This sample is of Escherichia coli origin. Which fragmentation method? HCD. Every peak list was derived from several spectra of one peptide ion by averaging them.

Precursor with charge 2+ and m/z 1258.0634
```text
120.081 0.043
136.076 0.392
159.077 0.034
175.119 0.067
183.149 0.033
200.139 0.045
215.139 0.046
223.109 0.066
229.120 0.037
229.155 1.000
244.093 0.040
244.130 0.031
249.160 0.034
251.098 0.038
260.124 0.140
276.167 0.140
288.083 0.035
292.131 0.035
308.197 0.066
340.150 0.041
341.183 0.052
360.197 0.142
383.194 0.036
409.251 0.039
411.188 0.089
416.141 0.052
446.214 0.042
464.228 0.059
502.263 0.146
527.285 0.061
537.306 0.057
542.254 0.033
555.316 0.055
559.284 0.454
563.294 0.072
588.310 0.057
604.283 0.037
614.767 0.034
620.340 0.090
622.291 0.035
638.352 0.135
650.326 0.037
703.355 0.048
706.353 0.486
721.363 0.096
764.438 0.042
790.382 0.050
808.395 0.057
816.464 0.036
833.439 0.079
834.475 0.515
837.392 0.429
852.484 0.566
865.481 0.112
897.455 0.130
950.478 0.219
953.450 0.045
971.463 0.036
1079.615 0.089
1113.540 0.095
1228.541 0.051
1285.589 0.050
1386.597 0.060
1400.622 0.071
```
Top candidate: GTPAHSAVSYQDGDYLM[Oxidation]FGPETR
Certainty: almost certain, 99%
Modifications: oxidation on M17; Matched intensity: 33%; Bonds covered: 12 of 22; Source protein: tRNA (cytidine(34)-2'-O)-methyltransferase (trmL, P0AGJ7); Residues: 82-104
Annotation:
y1 +R	175.119
y2 +T	276.167
y4 +PE	502.263
y5 +G	559.284
y6 +F	706.353
b2 +GT	159.077
b5 +PAH	464.228
b7 +SA	622.291
b8 +V	721.363
b9 +S	808.395
b10 +Y	971.463
b14	1386.597
y5-NH3	542.254
b5-H2O	446.214
b7-H2O	604.283
b8-H2O	703.355
b9-H2O	790.382
b10-H2O	953.450
internal DGD	288.083
internal QDGD	416.141
internal PAHSAV	563.294
immonium F	120.081
immonium Y	136.076